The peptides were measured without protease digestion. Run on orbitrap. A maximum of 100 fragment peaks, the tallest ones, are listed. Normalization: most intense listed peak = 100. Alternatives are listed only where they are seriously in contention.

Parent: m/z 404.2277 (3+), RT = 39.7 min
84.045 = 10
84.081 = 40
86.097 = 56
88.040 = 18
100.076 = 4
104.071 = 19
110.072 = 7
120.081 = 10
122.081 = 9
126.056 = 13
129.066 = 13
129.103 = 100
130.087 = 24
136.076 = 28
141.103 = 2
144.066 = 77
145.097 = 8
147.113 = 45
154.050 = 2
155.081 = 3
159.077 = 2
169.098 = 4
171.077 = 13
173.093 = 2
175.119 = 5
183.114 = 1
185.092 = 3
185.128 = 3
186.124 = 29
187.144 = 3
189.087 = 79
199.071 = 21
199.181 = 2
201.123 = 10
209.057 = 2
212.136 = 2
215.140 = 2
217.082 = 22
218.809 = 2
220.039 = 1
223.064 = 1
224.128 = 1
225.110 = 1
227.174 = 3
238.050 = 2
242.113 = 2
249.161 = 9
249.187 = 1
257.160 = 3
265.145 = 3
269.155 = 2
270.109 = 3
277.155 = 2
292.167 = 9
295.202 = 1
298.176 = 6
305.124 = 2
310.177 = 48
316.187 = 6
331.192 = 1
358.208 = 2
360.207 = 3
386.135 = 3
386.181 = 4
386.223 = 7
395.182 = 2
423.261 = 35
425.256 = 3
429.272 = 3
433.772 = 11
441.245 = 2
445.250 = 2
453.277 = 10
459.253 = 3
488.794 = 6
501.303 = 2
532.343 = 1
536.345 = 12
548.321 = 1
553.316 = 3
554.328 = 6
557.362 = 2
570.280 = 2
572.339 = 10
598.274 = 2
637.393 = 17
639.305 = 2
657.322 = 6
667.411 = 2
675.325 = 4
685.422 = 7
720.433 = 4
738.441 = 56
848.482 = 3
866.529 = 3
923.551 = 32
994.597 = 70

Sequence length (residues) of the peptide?
Length: 11 residues.

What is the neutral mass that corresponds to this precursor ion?
Taking the proton mass 1.00728 off the m/z and then multiplying by 3 gives 1209.661 Da.

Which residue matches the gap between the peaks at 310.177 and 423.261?
The distance between the peaks is 113.084, which fits the residue mass of leucine or isoleucine (L/I), 113.084.

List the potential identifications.
DTAGKTTILYK (confident, 99%)

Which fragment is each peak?
mz,ion
147.113,y1 +K
310.177,y2 +Y
423.261,y3 +L
212.136,y3++
536.345,y4 +I
637.393,y5 +T
738.441,y6 +T
866.529,y7 +K
433.772,y7++
923.551,y8 +G
994.597,y9 +A
548.321,y10++ +T
217.082,b2 +DT
675.325,b7
129.103,y1-H2O
130.087,y1-NH3
292.167,y2-H2O
720.433,y6-H2O
425.256,y7-NH3++
453.277,y8-H2O++
488.794,y9-H2O++
199.071,b2-H2O
270.109,b3-H2O
657.322,b7-H2O
88.040,a1
189.087,a2
129.066,int AG
145.097,int TA-CO
155.081,int TA-H2O
173.093,int TA
186.124,int GK
187.144,int TI-CO
199.181,int IL-CO
215.140,int TI
227.174,int IL
249.161,int LY-CO
257.160,int AGK
277.155,int LY
298.176,int TTI-H2O
316.187,int TTI
358.208,int TAGK
429.272,int TTIL
84.081,imm K-NH3
86.097,imm L/I
136.076,imm Y

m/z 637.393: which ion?
The peak at m/z 637.393 is assigned to y5, which represents the last 5 residues (TILYK), charge 1+.

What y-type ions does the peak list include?
y1, y2, y3, y4, y5, y6, y7, y8, y9 and y10.